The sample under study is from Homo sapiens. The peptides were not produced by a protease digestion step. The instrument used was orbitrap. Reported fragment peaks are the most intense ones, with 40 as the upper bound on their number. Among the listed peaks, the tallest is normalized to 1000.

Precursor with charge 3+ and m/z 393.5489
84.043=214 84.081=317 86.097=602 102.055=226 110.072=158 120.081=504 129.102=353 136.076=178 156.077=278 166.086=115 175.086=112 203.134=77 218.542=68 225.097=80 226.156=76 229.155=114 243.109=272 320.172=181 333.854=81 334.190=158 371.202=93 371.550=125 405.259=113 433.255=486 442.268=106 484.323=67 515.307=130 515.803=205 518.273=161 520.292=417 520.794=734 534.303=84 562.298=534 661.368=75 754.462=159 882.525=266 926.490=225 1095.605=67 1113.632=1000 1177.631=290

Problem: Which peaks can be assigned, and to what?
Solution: imm E-H2O 84.043 | imm K-NH3 84.081 | imm L/I 86.097 | imm E 102.055 | imm H 110.072 | imm F 120.081 | imm Y 136.076 | y1 156.077 | y2-H2O 225.097 | y2 243.109 | b2 320.172 | y3 371.202 | a3 405.259 | b3 433.255 | y4 518.273 | a4 534.303 | b4 562.298 | b5 661.368

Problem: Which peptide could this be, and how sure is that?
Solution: {"RYIEVFKSH": "confident"}

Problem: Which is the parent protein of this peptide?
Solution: Heterogeneous nuclear ribonucleoprotein F (HNRNPF, P52597), residues 81 to 89.

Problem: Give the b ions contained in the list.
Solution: b2, b3, b4 and b5.

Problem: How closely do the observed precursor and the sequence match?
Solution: The theoretical value, m/z 393.5487, yields a relative error of +0.4 ppm.

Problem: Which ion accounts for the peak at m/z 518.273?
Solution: The peak at m/z 518.273 is y4: the last 4 residues (FKSH), charge 1+.